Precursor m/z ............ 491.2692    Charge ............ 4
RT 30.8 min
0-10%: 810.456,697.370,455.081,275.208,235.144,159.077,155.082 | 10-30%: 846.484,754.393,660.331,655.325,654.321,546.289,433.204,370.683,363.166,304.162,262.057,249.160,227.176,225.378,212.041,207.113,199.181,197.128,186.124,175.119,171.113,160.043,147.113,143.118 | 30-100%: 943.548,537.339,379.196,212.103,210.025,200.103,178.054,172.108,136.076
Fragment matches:
147.11 y1
275.21 y2
943.55 y8
200.10 b2
363.17 b3
172.11 a2
136.08 Y immonium
Likeliest peptide: [+57.0215]-AAYLQETGKPLDETLKK (confidence 40%)

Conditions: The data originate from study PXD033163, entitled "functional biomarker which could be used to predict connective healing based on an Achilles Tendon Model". Organism(s): Homo sapiens. Pulverized tendon solubilized in urea/NaCl/ProteaseMAX with bead disruption, reduced, alkylated, trypsin digested overnight, C18 cleanup; C18 EASY-spray nanoLC on Ultimate 3000 with Q Exactive HF, data-dependent HCD; label-free quantification. Conditions of this sample: material: Achilles tendon biopsy; clinical group: acute Achilles tendon rupture; method: C18 nanoLC, Q Exactive HF, data-dependent HCD. Digestion protease: trypsin. Dissociation method: HCD.